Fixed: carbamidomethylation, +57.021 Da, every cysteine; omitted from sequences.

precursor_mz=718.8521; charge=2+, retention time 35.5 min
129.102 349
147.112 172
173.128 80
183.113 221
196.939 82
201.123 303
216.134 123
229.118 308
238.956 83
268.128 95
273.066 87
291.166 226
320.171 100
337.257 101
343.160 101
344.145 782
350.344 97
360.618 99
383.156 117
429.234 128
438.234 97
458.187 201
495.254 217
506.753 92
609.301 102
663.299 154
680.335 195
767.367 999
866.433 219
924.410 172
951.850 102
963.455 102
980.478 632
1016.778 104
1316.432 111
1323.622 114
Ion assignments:
147.112,y1 +K
291.166,y3 +SG
438.234,y4 +F
495.254,y5 +G
609.301,y6 +N
680.335,y7 +A
767.367,y8 +S
866.433,y9 +V
980.478,y10 +N
1323.622,y13 +DDI
229.118,b2 +LD
344.145,b3 +D
129.102,y1-H2O
963.455,y10-NH3
201.123,a2
343.160,internal DIN
458.187,internal DDIN
Suggested sequence: LDDINVSANGFSGK (99%)
Mods: none; Molecular formula: C61H97N17O23; Protein match: Hypothetical lipoprotein (Fjoh_2753, A5FG88); Measured neutral mass: 1435.690 Da

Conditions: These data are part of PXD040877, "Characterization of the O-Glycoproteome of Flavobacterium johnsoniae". The specimen is from Flavobacterium johnsoniae UW101. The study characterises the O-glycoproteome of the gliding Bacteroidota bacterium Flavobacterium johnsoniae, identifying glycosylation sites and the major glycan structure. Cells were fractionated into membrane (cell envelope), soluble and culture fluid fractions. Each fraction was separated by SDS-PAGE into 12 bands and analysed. The protein sample was treated with trypsin for digestion. Data acquired on Orbitrap Fusion Lumos.